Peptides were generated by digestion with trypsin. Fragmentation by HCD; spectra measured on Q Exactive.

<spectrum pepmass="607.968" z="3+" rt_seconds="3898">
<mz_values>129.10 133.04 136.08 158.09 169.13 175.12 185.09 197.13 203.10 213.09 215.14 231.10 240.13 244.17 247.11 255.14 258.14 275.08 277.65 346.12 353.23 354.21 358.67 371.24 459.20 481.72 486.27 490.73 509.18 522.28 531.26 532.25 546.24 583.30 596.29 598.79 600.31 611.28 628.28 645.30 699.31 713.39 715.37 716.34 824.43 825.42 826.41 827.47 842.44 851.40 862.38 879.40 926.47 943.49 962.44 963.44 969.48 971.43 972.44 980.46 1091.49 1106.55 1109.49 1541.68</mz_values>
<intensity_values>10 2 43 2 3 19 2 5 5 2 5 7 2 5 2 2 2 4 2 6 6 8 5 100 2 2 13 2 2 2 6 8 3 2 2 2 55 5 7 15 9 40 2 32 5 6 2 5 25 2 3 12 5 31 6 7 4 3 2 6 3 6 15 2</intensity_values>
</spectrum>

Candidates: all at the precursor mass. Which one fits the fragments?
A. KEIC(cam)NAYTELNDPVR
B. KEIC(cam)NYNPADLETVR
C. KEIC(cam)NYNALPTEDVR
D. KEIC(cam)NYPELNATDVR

Option A. How many b and y ions match? 17 for A, 4 for B, 5 for C and 4 for D.

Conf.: 0.99
Assigned peaks: y1 at 175.12, y3 at 371.24, y4 at 486.27, y5 at 600.31, y6 at 713.39, y7 at 842.44, y8 at 943.49, y9 at 1106.55, b2 at 258.14, b4 at 531.26, b5 at 645.30, b6 at 716.34, b6^2 at 358.67, b7 at 879.40, b8 at 980.46, b8^2 at 490.73, b9 at 1109.49, y1-17 at 158.09, y3-17 at 354.21, y7-18 at 824.43, y7-17 at 825.42, y8-17 at 926.47, b2-18 at 240.13, b5-17 at 628.28, b6-17 at 699.31, b7-17 at 862.38, b8-18 at 962.44, b8-18^2 at 481.72, b9-18 at 1091.49, b9-18^2 at 546.24, a7 at 851.40, internal PV-28 at 169.13, internal DP-28 at 185.09, internal PV at 197.13, internal TE-28 at 203.10, internal DP at 213.09, internal TE at 231.10, internal C(cam)N at 275.08, internal C(cam)NA at 346.12, internal IC(cam)NA at 459.20, imm C(cam) at 133.04, imm Y at 136.08, b8-18 isotope at 963.44